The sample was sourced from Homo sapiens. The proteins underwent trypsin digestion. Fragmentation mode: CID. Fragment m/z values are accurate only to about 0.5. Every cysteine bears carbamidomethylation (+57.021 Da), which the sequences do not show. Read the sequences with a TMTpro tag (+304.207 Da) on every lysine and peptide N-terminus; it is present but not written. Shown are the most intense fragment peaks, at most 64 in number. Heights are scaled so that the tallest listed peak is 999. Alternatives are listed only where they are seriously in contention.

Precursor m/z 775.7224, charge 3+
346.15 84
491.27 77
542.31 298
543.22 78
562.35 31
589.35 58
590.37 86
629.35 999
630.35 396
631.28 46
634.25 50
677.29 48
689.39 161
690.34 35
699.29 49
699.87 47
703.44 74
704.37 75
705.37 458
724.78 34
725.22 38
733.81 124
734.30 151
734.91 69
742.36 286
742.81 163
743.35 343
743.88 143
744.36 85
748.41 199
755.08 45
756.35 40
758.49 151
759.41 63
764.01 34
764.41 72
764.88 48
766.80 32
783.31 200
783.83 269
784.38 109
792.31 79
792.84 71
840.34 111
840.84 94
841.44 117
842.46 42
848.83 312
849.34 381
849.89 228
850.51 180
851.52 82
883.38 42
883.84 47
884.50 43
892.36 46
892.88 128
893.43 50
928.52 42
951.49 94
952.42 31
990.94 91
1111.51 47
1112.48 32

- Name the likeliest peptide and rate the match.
  GNLNFTCDGNSVISPVGNR
Reliability: high, 99%
Runners-up: none in contention

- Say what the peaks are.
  [(629.35, "y6"), (630.35, "y6 isotope"), (849.34, "b13++"), (542.31, "y5"), (742.36, "y7"), (783.31, "b12-H2O++"), (742.81, "b11++"), (892.88, "b14++"), (733.81, "b11-H2O++"), (841.44, "y8"), (951.49, "b6"), (990.94, "b16++"), (346.15, "y3"), (543.22, "y5 isotope"), (703.44, "b4"), (589.35, "b3"), (699.29, "b10++"), (1111.51, "b7"), (842.46, "y8 isotope"), (928.52, "y9"), (1112.48, "b7 isotope"), (952.42, "b6 isotope")]

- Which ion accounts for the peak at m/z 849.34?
  m/z 849.34 is b13++: the first 13 residues (GNLNFTCDGNSVI), charge 2+.